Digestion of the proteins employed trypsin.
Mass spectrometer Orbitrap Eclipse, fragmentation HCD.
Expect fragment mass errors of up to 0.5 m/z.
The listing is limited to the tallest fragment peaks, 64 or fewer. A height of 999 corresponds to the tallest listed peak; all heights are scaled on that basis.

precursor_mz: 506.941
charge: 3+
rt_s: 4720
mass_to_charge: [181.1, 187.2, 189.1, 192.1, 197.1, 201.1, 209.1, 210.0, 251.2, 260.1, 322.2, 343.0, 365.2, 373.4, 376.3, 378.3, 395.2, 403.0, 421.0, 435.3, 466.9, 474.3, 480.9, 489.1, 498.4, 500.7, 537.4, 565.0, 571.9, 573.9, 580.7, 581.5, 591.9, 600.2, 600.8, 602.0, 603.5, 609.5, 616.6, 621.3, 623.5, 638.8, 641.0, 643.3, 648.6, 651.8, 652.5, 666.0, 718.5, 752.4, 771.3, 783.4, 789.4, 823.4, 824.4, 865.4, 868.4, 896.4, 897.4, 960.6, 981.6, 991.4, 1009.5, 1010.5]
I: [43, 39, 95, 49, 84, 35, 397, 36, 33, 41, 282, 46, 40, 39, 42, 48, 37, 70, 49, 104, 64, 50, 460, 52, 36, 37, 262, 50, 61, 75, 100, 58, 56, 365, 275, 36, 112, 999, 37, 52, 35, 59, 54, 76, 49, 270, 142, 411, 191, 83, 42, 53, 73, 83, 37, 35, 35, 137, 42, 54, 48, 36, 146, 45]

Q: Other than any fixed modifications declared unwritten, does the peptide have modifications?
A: No, none.

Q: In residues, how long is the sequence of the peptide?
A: The peptide is 15 residues long.

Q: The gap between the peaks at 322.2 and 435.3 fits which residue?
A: The residue mass of leucine or isoleucine (L/I) is 113.1, which matches the gap of 113.1.

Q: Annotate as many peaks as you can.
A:
609.5	b12++
480.9	b9++
666.0	b13++
209.1	b2+
600.2	b12-H2O++
322.2	b3+
537.4	b10++
435.3	b4+
580.7	b11++
189.1	y2+
823.4	b8+
752.4	b7+
960.6	b9+
621.3	b6+
181.1	a2+
824.4	b8+ iso1

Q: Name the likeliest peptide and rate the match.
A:
* AHLLADMAHISGLVA - confident

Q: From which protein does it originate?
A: Serine hydroxymethyltransferase, mitochondrial (Shmt2, Q9CZN7), residues 246 to 260.